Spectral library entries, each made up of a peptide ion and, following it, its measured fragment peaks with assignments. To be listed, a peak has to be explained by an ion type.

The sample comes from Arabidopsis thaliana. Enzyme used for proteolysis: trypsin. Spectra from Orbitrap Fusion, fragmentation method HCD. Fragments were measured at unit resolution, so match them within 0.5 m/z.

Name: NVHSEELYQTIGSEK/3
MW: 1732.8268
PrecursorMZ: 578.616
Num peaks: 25
276.14 60 y2
334.13 48 b3-NH3
351.22 150 b3
402.19 58 y4-H2O
405.17 49 b7++
420.23 543 y4
421.37 102 y4 M+1
438.21 79 b4
486.72 106 b8++
533.31 402 y5
534.28 82 y5 M+1
567.22 128 b5
634.31 649 y6
678.27 111 b6-H2O
696.31 932 b6
697.27 384 b6 M+1
744.42 230 y7-H2O
762.42 479 y7
763.46 169 y7 M+1
809.38 999 b7
908.44 85 y8-NH3
925.53 323 y8
926.51 182 y8 M+1
972.45 238 b8
973.36 69 b8 M+1
ID confidence: 0.99